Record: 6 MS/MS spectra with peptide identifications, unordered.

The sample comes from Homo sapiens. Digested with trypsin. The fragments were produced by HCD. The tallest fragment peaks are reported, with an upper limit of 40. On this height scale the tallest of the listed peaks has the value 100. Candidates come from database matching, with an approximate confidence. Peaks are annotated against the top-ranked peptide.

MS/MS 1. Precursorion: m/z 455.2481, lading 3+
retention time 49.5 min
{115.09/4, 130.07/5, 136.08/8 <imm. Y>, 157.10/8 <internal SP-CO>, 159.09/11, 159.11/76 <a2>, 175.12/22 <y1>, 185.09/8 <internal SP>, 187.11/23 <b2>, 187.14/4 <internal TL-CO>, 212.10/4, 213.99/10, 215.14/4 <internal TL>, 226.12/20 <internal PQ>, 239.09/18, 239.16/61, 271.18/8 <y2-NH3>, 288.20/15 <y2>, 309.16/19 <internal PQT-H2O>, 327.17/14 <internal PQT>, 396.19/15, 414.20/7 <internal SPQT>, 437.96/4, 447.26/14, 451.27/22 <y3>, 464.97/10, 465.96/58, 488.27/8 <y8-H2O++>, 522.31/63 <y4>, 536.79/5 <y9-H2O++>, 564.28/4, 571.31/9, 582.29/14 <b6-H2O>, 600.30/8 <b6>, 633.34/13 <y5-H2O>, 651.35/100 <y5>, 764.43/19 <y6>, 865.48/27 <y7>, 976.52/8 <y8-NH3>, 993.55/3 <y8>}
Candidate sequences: {"SVSPQTLEAYIR": 0.99}
Molecular formula: C60H98N16O20; Precursor mass error: +6.0 ppm; Explained intensity: 70%; Species: Homo sapiens; Measured neutral mass: 1362.722 Da; Residues the ladder does not order: S1-V2, S3-P4

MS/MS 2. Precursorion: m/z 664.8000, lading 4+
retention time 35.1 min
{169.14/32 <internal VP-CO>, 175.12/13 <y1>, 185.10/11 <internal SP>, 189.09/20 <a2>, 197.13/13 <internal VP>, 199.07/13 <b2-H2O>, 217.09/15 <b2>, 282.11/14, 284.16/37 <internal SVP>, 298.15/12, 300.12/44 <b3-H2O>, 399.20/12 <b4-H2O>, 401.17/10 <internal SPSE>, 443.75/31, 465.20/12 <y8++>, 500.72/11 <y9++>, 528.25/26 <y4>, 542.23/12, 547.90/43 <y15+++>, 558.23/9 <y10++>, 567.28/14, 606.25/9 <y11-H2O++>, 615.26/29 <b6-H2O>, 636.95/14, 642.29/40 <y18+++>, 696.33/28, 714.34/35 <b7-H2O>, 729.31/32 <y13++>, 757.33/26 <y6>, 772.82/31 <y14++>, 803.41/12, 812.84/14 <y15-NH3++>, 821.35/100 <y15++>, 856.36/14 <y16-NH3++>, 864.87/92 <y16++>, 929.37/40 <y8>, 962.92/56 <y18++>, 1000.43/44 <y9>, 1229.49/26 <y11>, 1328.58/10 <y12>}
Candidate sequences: {"DTTVESVPVSPSEVNDAGDNDESHR": 0.99}
Molecular formula: C106H166N32O48; Precursor mass error: +6.6 ppm; Explained intensity: 87%; Species: Homo sapiens; Measured neutral mass: 2655.171 Da; Residues the ladder does not order: D1-T2, T3-V7, P8-V9, G18-D19, N20-D21, E22-H24

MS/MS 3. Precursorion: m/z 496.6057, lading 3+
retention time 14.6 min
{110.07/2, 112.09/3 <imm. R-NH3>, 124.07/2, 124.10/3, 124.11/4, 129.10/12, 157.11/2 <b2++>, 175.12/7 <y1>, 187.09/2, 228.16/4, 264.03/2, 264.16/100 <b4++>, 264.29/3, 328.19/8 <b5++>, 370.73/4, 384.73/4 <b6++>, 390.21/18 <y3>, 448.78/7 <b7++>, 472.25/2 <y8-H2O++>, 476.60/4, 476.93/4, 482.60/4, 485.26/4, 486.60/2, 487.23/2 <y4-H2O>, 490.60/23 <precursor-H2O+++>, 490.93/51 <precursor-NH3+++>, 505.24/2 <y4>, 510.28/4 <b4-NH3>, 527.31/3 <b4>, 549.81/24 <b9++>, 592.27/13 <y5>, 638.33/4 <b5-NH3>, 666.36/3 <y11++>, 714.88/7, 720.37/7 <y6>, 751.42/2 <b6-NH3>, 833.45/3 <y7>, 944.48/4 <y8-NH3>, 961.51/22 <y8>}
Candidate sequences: {"RRVDQLKSDQSR": 0.90}
Molecular formula: C59H106N24O21; Precursor mass error: -0.8 ppm; Explained intensity: 83%; Species: Homo sapiens; Measured neutral mass: 1486.795 Da; Residues the ladder does not order: V3-D4, Q10-S11

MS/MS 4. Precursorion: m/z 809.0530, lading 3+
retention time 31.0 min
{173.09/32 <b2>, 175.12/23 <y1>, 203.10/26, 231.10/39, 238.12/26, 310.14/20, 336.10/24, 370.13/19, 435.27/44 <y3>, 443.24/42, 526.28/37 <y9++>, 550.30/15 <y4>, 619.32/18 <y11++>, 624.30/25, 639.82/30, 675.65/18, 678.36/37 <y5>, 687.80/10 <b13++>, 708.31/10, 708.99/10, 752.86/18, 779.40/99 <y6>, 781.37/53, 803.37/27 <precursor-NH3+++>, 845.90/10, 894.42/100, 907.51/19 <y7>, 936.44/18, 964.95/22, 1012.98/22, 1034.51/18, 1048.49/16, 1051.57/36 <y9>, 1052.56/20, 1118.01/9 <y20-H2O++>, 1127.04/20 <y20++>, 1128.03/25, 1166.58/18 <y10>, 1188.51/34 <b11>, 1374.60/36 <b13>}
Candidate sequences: {"TAADKDRGEEDADGSKTQDLFR": 0.90}
Molecular formula: C98H157N31O41; Precursor mass error: +9.0 ppm; Explained intensity: 46%; Species: Homo sapiens; Measured neutral mass: 2424.137 Da; Residues the ladder does not order: T1-A2, A3-D11, G14-S15, L20-F21

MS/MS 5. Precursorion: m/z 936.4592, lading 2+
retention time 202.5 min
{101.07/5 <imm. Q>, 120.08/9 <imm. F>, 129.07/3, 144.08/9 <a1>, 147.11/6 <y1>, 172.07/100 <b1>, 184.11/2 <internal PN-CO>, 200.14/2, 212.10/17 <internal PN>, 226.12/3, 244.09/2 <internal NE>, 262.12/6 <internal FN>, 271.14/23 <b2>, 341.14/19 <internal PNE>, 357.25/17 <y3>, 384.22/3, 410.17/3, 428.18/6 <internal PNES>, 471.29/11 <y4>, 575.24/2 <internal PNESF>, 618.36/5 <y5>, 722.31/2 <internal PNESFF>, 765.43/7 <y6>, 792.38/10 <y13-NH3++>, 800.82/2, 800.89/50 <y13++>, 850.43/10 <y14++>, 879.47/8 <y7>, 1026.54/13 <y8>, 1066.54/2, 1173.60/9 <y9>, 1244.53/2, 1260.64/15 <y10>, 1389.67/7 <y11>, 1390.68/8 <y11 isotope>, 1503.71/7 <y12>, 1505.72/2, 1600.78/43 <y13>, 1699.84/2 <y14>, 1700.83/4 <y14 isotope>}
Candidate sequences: {"[+43.0058]-QVPNESFFNFFNPLK picked at isotope +1": 0.90}
Molecular formula: C89H123N21O24; Explained intensity: 95%; Species: Homo sapiens; Measured neutral mass: 1870.904 Da (M+1 peak); Residues the ladder does not order: P13-L14

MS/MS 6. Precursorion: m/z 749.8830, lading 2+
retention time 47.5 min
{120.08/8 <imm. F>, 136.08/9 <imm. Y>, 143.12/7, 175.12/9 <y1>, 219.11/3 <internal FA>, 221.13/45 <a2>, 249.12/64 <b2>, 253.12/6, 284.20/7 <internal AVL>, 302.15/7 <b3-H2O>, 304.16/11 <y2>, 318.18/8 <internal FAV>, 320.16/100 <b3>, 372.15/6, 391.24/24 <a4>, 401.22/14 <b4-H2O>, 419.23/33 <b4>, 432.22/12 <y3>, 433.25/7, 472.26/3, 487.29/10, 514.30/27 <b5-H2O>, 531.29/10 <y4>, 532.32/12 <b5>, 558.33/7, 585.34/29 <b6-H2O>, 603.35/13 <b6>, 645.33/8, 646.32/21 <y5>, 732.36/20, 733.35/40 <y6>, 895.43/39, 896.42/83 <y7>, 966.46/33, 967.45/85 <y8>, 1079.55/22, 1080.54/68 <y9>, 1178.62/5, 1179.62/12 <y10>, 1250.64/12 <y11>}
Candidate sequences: {"TFAVLAYSN[+0.9840]VQER": 0.98}
Molecular formula: C67H103N17O22; Precursor mass error: +3.4 ppm; Explained intensity: 82%; Species: Homo sapiens; Measured neutral mass: 1497.751 Da; Residues the ladder does not order: T1-F2